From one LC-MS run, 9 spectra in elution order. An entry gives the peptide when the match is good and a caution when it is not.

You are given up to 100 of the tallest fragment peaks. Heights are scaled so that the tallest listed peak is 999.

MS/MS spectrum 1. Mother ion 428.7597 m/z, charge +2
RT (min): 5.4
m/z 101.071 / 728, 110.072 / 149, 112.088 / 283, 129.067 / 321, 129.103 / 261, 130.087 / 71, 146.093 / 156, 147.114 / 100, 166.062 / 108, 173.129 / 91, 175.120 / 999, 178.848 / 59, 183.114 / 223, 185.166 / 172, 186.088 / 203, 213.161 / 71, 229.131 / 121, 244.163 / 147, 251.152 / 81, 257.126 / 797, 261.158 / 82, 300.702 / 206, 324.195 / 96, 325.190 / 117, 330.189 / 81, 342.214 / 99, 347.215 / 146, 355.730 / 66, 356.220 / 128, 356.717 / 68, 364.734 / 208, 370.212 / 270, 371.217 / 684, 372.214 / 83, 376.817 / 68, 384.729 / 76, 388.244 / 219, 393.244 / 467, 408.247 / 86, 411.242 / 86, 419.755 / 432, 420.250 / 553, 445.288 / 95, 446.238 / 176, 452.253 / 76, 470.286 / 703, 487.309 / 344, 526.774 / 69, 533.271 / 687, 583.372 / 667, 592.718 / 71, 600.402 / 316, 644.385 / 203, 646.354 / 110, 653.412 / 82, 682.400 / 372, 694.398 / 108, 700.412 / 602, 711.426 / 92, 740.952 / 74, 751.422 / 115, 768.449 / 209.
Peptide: AGQLVGRR - almost certain, 99%
Assigned peaks: a2 101.07; Imm-R-17 112.09; b2 129.07; y1 175.12; int(LV-28) 185.17; int(GQ) 186.09; int(LV) 213.16; a3 229.13; y4^2+ 244.16; b3 257.13; y5^2+ 300.70; a4 342.21; y6-17^2+ 356.22; y6^2+ 364.73; b4 370.21; y3-17 371.22; y7-17^2+ 384.73; y3 388.24; y7^2+ 393.24; prec-18^2+ 419.76; prec-17^2+ 420.25; b5-17 452.25; y4-17 470.29; y4 487.31; y5-17 583.37; y5 600.40; b7 682.40; y6-17 711.43; y7-17 768.45

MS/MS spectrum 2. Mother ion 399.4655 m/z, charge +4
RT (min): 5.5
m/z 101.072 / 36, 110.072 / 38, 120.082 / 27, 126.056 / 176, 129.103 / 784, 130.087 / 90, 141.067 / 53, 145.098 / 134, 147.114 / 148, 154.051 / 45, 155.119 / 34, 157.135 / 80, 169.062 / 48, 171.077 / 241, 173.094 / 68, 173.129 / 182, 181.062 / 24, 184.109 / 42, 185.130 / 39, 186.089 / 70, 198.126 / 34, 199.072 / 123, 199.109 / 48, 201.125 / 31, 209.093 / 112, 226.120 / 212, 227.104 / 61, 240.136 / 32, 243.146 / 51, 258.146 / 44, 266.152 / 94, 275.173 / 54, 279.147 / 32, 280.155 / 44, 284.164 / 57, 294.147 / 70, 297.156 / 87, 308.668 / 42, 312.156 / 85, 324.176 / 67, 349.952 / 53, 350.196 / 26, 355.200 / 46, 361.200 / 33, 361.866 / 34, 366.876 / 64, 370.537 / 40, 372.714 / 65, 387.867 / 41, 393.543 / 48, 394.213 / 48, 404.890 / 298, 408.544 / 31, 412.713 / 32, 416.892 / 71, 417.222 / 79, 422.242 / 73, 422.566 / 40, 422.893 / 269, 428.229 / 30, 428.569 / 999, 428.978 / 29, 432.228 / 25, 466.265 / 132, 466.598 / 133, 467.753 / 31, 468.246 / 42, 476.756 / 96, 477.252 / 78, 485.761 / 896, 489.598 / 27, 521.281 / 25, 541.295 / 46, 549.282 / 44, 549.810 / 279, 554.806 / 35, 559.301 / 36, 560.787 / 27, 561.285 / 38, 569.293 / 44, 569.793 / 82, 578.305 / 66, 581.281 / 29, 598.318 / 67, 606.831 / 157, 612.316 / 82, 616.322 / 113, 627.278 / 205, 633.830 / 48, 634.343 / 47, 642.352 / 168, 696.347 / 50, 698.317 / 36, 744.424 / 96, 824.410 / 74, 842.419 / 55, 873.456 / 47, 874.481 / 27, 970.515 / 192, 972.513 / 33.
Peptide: unidentified

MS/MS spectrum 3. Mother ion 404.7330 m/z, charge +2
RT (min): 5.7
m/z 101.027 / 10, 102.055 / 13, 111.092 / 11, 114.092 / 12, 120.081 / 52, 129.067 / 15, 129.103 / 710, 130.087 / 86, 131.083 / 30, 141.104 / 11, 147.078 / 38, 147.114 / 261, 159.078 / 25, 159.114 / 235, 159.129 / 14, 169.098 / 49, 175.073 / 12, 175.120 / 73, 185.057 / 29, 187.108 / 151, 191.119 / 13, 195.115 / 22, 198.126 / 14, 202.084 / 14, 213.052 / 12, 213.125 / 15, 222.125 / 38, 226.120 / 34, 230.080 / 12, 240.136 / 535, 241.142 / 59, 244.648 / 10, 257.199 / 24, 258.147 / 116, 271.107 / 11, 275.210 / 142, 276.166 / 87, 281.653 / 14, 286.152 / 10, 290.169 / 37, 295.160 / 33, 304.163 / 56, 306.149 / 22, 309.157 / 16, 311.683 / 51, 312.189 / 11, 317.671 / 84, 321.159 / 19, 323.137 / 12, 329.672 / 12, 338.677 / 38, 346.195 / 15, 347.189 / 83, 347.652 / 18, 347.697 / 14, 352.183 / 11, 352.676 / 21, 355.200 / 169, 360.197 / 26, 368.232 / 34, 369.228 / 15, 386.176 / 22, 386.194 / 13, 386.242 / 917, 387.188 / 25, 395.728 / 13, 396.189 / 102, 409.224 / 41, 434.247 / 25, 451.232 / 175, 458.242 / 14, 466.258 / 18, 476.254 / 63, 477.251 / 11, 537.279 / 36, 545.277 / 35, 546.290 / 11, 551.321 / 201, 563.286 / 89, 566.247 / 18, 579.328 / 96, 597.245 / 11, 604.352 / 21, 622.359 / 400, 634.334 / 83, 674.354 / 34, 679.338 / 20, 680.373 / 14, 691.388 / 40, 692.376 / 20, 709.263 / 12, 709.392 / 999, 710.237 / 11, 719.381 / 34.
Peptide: VSAFEKK - less likely, 30%; or VSAFKEK - less likely, 10%
Assigned peaks for the leading candidate: Imm-E 102.06; Imm-F 120.08; y1-18 129.10; y1-17 130.09; int(SA-28) 131.08; y1 147.11; int(SA) 159.08; a2 159.11; b2-18 169.10; b2 187.11; b3-18 240.14; y2-18 257.20; b3 258.15; y2 275.21; y4^2+ 276.17; int(SAF) 306.15; y5^2+ 311.68; y6-18^2+ 346.20; y6^2+ 355.20; y3-18 386.24; prec-18^2+ 395.73; int(AFEK) 476.25; y4 551.32; y5-18 604.35; y5 622.36; y6-18 691.39; y6 709.39

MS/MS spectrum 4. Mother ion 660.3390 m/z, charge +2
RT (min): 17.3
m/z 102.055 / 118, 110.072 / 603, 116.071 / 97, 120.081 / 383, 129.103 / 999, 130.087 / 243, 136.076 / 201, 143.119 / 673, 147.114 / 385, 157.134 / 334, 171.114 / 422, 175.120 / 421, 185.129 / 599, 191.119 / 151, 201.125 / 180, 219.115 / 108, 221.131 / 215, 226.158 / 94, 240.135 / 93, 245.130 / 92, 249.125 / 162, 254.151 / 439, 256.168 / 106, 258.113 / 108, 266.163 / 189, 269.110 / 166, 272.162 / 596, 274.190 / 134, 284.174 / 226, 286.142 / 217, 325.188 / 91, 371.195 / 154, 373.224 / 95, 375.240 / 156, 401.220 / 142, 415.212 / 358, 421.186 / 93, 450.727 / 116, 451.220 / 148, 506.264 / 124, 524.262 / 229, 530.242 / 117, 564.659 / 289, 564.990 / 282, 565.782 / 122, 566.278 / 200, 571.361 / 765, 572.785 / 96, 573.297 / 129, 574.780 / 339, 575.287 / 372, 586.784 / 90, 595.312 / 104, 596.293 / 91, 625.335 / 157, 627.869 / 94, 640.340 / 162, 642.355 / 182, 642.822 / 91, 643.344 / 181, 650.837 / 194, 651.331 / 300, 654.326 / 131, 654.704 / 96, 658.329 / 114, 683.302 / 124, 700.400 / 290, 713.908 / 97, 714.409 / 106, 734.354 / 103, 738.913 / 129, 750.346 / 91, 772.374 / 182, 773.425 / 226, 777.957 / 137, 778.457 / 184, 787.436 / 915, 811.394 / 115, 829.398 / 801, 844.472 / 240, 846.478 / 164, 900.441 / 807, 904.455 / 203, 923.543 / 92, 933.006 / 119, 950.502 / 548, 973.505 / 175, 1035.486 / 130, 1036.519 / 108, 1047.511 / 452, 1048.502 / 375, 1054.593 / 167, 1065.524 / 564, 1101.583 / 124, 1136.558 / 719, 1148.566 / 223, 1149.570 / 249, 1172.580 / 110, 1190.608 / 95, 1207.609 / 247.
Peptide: FAGAEAISVNGQR - about even, 60%
Assigned peaks: Imm-E 102.06; Imm-F 120.08; y1 175.12; a2 191.12; b2 219.12; prec-18^2+ 651.33; y7 773.43; y8 844.47; y9 973.51; y11 1101.58; y12 1172.58

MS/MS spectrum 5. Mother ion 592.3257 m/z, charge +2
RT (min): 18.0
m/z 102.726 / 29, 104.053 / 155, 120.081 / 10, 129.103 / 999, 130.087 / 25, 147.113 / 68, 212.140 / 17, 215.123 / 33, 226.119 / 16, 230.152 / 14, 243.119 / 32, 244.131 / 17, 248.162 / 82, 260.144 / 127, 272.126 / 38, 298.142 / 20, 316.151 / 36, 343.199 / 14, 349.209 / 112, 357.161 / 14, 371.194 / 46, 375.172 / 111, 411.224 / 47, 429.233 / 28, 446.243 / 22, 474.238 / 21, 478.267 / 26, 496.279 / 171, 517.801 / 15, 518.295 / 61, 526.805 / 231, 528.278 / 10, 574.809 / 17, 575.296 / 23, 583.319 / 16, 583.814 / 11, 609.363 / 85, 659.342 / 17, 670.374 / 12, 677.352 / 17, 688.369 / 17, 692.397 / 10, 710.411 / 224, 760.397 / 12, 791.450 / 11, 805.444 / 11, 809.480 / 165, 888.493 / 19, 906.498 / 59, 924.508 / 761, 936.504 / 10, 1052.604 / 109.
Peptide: none found

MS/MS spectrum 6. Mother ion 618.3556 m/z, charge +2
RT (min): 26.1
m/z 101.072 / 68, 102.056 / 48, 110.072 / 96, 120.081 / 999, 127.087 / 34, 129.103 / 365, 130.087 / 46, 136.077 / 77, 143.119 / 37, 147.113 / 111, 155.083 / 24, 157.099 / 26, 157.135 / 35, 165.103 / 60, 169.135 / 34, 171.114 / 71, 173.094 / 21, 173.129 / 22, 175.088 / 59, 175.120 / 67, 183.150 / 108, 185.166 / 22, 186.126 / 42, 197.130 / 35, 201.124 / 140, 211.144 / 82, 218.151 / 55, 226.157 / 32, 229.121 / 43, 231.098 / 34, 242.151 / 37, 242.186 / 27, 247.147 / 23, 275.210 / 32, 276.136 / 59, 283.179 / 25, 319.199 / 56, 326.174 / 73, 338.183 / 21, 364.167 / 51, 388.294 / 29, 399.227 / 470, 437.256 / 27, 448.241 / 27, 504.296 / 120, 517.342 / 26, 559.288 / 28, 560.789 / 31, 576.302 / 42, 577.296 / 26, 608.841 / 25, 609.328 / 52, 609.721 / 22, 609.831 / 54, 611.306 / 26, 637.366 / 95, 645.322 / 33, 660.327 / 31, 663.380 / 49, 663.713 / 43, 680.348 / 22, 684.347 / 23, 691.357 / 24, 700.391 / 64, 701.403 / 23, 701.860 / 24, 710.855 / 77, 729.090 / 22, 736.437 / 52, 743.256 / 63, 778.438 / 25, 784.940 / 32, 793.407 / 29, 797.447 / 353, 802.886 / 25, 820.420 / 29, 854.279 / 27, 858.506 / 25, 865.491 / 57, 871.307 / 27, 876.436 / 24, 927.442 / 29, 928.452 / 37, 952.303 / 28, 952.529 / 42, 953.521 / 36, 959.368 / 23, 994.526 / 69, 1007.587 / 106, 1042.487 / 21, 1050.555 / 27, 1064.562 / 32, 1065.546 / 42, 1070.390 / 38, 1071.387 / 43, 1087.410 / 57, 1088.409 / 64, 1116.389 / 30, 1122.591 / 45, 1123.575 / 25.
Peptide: DIPLPPWNKR - less likely, 35%
Assigned peaks: y1 175.12; a2 201.12; b2 229.12; b3 326.17; y6^2+ 399.23; y8^2+ 504.30; y5 700.39; y6 797.45; y8 1007.59

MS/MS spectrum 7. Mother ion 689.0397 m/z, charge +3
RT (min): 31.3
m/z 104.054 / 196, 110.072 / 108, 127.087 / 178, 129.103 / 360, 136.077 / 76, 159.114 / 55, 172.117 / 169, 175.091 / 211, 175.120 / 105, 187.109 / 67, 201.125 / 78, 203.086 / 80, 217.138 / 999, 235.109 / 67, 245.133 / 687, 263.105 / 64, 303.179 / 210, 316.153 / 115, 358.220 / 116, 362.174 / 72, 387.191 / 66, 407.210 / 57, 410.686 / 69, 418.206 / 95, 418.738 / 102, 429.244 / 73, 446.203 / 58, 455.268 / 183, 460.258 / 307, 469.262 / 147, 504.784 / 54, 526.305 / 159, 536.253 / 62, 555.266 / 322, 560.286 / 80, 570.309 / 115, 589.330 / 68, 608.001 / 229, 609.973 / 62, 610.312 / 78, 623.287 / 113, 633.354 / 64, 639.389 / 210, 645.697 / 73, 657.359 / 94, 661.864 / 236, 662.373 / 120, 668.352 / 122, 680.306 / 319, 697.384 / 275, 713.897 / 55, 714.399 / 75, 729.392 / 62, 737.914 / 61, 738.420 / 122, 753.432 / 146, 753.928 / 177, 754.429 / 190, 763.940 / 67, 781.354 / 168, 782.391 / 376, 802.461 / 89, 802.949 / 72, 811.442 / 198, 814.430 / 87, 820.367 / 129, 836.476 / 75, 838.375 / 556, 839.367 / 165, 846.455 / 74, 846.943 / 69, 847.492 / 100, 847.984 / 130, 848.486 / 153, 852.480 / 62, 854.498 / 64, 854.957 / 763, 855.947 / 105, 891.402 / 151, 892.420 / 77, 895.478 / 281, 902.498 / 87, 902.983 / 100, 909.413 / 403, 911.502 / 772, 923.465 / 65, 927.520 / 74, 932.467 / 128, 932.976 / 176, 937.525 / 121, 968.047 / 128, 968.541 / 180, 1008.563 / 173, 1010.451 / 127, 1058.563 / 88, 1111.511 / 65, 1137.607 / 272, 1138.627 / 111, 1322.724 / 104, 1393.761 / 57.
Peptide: unassigned
Part of the spectrum fits: AMPPFIAINTTAGTGSEMTR (3+), giving y1 175.12; b2 203.09; y3 407.21; y4 536.25; y6 680.31; y7 781.35; y8 838.38; y9 909.41; y10 1010.45; y11 1111.51

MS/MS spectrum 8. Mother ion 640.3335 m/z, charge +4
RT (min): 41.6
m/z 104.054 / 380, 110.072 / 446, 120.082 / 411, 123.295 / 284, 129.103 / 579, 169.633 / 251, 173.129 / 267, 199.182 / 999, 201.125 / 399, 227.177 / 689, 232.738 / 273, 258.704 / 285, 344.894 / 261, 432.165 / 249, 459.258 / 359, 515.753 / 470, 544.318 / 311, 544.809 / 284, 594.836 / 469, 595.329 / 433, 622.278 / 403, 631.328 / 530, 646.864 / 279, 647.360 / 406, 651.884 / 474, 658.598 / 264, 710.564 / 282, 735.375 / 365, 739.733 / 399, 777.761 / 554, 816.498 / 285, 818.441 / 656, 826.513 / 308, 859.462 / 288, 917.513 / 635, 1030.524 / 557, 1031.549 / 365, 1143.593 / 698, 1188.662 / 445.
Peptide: unidentified

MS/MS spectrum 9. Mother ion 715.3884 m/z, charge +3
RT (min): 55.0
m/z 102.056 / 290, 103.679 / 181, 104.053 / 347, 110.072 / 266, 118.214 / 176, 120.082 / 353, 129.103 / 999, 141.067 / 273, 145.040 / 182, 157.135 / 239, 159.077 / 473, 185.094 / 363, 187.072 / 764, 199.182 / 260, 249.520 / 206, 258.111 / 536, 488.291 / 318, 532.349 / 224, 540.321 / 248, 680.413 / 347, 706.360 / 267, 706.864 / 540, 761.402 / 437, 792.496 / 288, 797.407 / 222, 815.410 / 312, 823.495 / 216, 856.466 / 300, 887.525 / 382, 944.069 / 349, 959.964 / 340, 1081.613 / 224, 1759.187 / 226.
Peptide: no peptide assigned

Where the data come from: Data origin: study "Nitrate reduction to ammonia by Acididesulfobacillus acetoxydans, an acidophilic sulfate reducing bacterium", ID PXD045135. This one is from Acididesulfobacillus acetoxydans. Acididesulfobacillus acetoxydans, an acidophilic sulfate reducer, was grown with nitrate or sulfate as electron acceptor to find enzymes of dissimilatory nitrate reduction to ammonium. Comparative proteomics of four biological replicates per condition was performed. Cells sonicated, proteins reduced, alkylated, captured by protein aggregation capture, trypsin digested, C8 cleanup; nanoLC EASY-nLC1000 C18 50 min gradient, Orbitrap Exploris 480 DDA, MaxQuant LFQ. The protease used was trypsin. How were the spectra acquired? On Orbitrap Exploris 480, using HCD.